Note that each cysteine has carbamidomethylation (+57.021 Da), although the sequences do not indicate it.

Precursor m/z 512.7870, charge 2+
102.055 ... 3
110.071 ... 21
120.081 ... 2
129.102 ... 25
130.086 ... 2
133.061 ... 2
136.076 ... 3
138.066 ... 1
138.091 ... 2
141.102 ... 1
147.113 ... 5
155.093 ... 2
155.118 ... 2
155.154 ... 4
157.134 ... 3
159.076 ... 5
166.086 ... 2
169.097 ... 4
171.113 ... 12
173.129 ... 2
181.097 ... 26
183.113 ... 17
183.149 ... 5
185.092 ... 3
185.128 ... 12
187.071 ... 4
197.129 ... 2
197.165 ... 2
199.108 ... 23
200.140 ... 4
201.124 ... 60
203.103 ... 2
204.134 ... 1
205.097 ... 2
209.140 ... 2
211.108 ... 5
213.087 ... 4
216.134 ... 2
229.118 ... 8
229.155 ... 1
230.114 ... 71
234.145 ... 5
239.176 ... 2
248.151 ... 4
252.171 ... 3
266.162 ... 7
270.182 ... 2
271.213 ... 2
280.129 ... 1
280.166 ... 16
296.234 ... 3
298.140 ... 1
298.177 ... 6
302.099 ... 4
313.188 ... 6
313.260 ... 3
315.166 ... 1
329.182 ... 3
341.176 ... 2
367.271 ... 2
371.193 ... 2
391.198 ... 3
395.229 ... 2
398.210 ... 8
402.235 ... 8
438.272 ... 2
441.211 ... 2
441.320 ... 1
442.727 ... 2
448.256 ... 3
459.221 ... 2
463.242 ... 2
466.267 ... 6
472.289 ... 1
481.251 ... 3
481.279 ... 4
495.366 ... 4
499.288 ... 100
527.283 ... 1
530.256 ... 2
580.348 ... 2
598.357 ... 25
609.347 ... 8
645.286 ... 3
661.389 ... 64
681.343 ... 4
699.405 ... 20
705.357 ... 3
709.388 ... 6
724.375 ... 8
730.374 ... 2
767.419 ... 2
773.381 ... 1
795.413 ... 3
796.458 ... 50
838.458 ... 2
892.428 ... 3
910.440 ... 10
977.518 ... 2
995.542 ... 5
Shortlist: {"EVPTVPAPSK": "99%"}
PTMs: none; Precursor mass error: -0.6 ppm; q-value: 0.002; Taxon: Caenorhabditis elegans; Order not fixed by the main ion series: E1-V2, A7-P8
Fragment ions: {"a1": 102.055, "y1-H2O": 129.102, "y1-NH3": 130.086, "y1": 147.113, "a2": 201.124, "b2-H2O": 211.108, "y2-H2O": 216.134, "b2": 229.118, "y2": 234.145, "a3": 298.177, "y3-H2O": 313.188, "int(PTVP)": 395.229, "y4": 402.235, "int(PTVPA)": 466.267, "y5-H2O": 481.279, "y5": 499.288, "y6-H2O": 580.348, "y6": 598.357, "y7": 699.405, "y8": 796.458}

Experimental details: The sample analysed here came from Caenorhabditis elegans. Conditions of this sample: strain: syp-4::ha(ie29); gfp::cosa-1(meIs8); genotype: HA-tagged SYP-4, GFP-tagged COSA-1; material: meiotic nuclei from germline; time: young adult (48 hours after L1); medium: peptone-enriched nematode growth medium with E. coli OP50; treatment: bait: anti-HA antibody (SYP-4::HA); extract: anti-HA immunoprecipitation, in-gel digestion. The protease used was chymotrypsin.